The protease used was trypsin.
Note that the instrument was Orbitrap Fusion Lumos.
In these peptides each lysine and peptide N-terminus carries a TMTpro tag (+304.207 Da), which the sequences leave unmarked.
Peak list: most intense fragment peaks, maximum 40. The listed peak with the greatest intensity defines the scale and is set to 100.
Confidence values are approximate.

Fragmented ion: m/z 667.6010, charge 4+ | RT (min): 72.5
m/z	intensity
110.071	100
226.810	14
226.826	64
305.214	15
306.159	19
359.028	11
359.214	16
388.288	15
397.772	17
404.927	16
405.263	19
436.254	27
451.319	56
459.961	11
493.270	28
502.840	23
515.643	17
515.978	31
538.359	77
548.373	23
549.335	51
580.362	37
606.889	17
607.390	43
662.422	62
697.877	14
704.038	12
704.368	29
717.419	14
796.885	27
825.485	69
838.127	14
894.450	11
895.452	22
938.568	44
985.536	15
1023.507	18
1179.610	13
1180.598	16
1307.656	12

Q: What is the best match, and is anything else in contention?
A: MIIYLHGFDSNSPGNHEK, 99%

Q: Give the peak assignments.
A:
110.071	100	Imm-H
226.810	14	none
226.826	64	none
305.214	15	tag ion
306.159	19	none
359.028	11	none
359.214	16	y3++
388.288	15	none
397.772	17	none
404.927	16	none
405.263	19	none
436.254	27	b1
451.319	56	y1
459.961	11	none
493.270	28	y6++
502.840	23	none
515.643	17	none
515.978	31	none
538.359	77	none
548.373	23	none
549.335	51	b2
580.362	37	y2
606.889	17	none
607.390	43	none
662.422	62	b3
697.877	14	b9++
704.038	12	none
704.368	29	none
717.419	14	y3
796.885	27	y12++
825.485	69	b4
838.127	14	none
894.450	11	none
895.452	22	none
938.568	44	b5
985.536	15	y6
1023.507	18	none
1179.610	13	none
1180.598	16	none
1307.656	12	none

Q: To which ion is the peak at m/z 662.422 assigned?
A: m/z 662.422 is b3: the first 3 residues (MII), charge 1+.

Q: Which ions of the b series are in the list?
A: b1, b2, b3, b4, b5 and b9.

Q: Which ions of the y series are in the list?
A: y1, y2, y3, y6 and y12.